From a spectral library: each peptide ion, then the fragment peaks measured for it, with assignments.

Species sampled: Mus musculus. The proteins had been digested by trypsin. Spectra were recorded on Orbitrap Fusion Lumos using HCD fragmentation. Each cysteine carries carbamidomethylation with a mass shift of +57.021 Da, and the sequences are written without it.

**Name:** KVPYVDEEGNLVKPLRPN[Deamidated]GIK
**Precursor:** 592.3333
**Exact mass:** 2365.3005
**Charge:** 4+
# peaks
m/z=129.1015 | i=100 | id=y1-18
m/z=130.0856 | i=4 | id=y1-17
m/z=136.0751 | i=10 | id=imm Y
m/z=147.1119 | i=9 | id=y1
m/z=173.4848 | i=4
m/z=173.5031 | i=7
m/z=178.0527 | i=5
m/z=183.1481 | i=11
m/z=186.1230 | i=15
m/z=210.0245 | i=11
m/z=214.1183 | i=7
m/z=228.1698 | i=16 | id=b2
m/z=233.1278 | i=35 | id=internal PY-28
m/z=235.1435 | i=7
m/z=245.0752 | i=4 | id=internal DE
m/z=261.1227 | i=34 | id=internal PY
m/z=285.1547 | i=4 | id=internal GNL
m/z=317.2180 | i=9 | id=y3
m/z=327.2019 | i=10 | id=internal NLV
m/z=355.0695 | i=7
m/z=360.1915 | i=8 | id=internal VPY
m/z=440.2863 | i=5
m/z=448.2710 | i=10 | id=y8^2
m/z=469.6211 | i=4 | id=y13^3
m/z=475.2197 | i=11 | id=internal PYVD
m/z=488.2871 | i=4 | id=b4
m/z=512.3198 | i=9 | id=y9^2
m/z=535.5406 | i=11 | id=y19^4
m/z=535.7927 | i=20 | id=y19^4 iso1
m/z=536.0439 | i=17 | id=y19^4 iso2
m/z=561.8535 | i=10 | id=y10^2
m/z=576.2615 | i=4
m/z=579.3256 | i=5 | id=internal PLRPN[Deamidated]
m/z=594.6586 | i=4
m/z=604.2593 | i=4 | id=internal PYVDE
m/z=618.3943 | i=6 | id=y11^2
m/z=627.3520 | i=7
m/z=633.2837 | i=15
m/z=702.3828 | i=5 | id=b6
m/z=703.9280 | i=15 | id=y13^2
m/z=704.4283 | i=18 | id=y13^2 iso1
m/z=708.0473 | i=7
m/z=713.7208 | i=39 | id=y19^3
m/z=746.3704 | i=12
m/z=757.3372 | i=4
m/z=759.4369 | i=5 | id=y14-18^2
m/z=759.9385 | i=6 | id=y14-17^2
m/z=768.4476 | i=11 | id=y14^2
m/z=824.4567 | i=6 | id=y15-17^2
m/z=826.9401 | i=5
m/z=831.4236 | i=4 | id=b7
m/z=832.9734 | i=11 | id=y15^2
m/z=833.4712 | i=14 | id=y15^2 iso1
m/z=859.4506 | i=15
m/z=881.9744 | i=7 | id=y16-17^2
m/z=890.4852 | i=36 | id=y16^2
m/z=895.5359 | i=38 | id=y8
m/z=904.3743 | i=4
m/z=931.5107 | i=6 | id=y17-17^2
m/z=940.0194 | i=38 | id=y17^2
m/z=972.5374 | i=20
m/z=1021.5494 | i=14 | id=y18^2
m/z=1022.0535 | i=21 | id=y18^2 iso1
m/z=1023.6334 | i=11 | id=y9
P(correct): 95%

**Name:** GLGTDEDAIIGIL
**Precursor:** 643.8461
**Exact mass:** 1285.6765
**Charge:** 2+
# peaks
m/z=132.1011 | i=58 | id=y1
m/z=143.1171 | i=100 | id=a2
m/z=160.0419 | i=9
m/z=171.1120 | i=74 | id=b2
m/z=173.4829 | i=8
m/z=173.5016 | i=22
m/z=213.1113 | i=30
m/z=228.1330 | i=6 | id=b3
m/z=239.0913 | i=9
m/z=245.1853 | i=24 | id=y2
m/z=251.1246 | i=43
m/z=251.1606 | i=30
m/z=252.1584 | i=7
m/z=284.1964 | i=21 | id=y3-18
m/z=302.2072 | i=9 | id=y3
m/z=329.1828 | i=6 | id=b4
m/z=415.2861 | i=17 | id=y4
m/z=431.1401 | i=8 | id=internal DEDA
m/z=433.1171 | i=8
m/z=434.1120 | i=8
m/z=444.2097 | i=6 | id=b5
m/z=518.1748 | i=9
m/z=544.2249 | i=9
m/z=555.2381 | i=7 | id=b6-18
m/z=571.2020 | i=9
m/z=573.2483 | i=10 | id=b6
m/z=589.2161 | i=7
m/z=612.2628 | i=6
m/z=625.2531 | i=7
m/z=630.2734 | i=6
m/z=652.2594 | i=9
m/z=657.2781 | i=13
m/z=670.2719 | i=16 | id=b7-18
m/z=684.2846 | i=16
m/z=688.2783 | i=13 | id=b7
m/z=702.2969 | i=15
m/z=703.2902 | i=6
m/z=714.3353 | i=8
m/z=723.3002 | i=8
m/z=741.3060 | i=42 | id=b8-18
m/z=759.3147 | i=36 | id=b8
m/z=770.3510 | i=10
m/z=797.3709 | i=6
m/z=798.3395 | i=10
m/z=815.3773 | i=11
m/z=816.3539 | i=10
m/z=826.3918 | i=8
m/z=827.3844 | i=16
m/z=836.3758 | i=10
m/z=844.4028 | i=19 | id=a9
m/z=854.3893 | i=63 | id=b9-18
m/z=872.3999 | i=85 | id=b9
m/z=884.4202 | i=9
m/z=893.4051 | i=10
m/z=901.4336 | i=10
m/z=911.4113 | i=35
m/z=929.4224 | i=34
m/z=967.4755 | i=12 | id=b10-18
m/z=985.4829 | i=7 | id=b10
m/z=997.4769 | i=7
m/z=1006.4783 | i=6
m/z=1014.5166 | i=11
m/z=1024.4950 | i=42 | id=b11-18
m/z=1042.5090 | i=29 | id=b11
P(correct): 99%